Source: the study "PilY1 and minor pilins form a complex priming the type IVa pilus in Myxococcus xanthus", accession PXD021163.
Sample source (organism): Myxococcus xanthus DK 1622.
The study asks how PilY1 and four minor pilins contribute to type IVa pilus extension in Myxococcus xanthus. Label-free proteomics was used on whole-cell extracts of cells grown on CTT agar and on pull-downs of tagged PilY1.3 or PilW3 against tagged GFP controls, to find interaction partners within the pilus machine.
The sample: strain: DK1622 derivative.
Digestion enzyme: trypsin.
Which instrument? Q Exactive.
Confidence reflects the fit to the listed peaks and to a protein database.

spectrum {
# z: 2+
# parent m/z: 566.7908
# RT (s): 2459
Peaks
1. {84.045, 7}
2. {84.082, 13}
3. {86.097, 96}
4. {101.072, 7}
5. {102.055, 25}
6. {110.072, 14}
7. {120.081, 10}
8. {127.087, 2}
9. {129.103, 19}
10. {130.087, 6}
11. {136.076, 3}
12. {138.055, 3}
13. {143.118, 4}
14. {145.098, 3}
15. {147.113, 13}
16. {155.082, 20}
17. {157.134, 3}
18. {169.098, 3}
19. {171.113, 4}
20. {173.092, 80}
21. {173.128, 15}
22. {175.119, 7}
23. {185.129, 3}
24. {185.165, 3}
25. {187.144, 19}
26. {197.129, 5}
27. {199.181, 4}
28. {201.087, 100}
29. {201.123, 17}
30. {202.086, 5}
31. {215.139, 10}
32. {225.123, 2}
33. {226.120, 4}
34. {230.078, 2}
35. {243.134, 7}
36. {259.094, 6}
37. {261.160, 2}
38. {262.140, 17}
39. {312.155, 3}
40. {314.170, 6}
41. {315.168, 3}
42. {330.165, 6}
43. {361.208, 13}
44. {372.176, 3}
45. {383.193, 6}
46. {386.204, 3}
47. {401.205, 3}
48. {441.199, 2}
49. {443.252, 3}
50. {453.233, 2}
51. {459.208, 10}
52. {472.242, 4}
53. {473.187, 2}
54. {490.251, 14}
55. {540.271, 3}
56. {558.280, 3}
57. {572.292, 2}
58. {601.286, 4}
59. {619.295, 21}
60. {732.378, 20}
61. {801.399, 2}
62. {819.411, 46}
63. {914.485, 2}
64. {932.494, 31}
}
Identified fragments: 147.113 (y1 +K), 262.140 (y2 +D), 361.208 (y3 +V), 490.251 (y4 +E), 619.295 (y5 +E), 732.378 (y6 +I), 819.411 (y7 +S), 932.494 (y8 +L), 201.087 (b2 +AE), 314.170 (b3 +L), 401.205 (b4 +S), 129.103 (y1-H2O), 130.087 (y1-NH3), 472.242 (y4-H2O), 601.286 (y5-H2O), 801.399 (y7-H2O), 914.485 (y8-H2O), 383.193 (b4-H2O), 173.092 (a2), 558.280 (p-NH3(2+)), 173.128 (int(LS-CO)), 201.123 (int(LS)), 215.139 (int(EL-CO)), 225.123 (int(EL-H2O)), 243.134 (int(EL)), 259.094 (int(EE)), 312.155 (int(ELS-H2O)), 330.165 (int(ELS)), 372.176 (int(IEE)), 443.252 (int(ELSI)), 459.208 (int(SIEE)), 473.187 (int(EEVD)), 84.045 (imm(E-H2O)), 84.082 (imm(K-NH3)), 86.097 (imm(L/I)), 102.055 (imm(E))
Likeliest peptide: AELSIEEVDK [near certain]
Modifications: none
Molecular formula: C48H81N11O20
Theoretical neutral mass: 1131.5659 Da
Precursor error: +1.0 ppm
Bonds covered: 8 of 9
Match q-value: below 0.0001
Taxon: Myxococcus xanthus
Observed mass: 1131.567 Da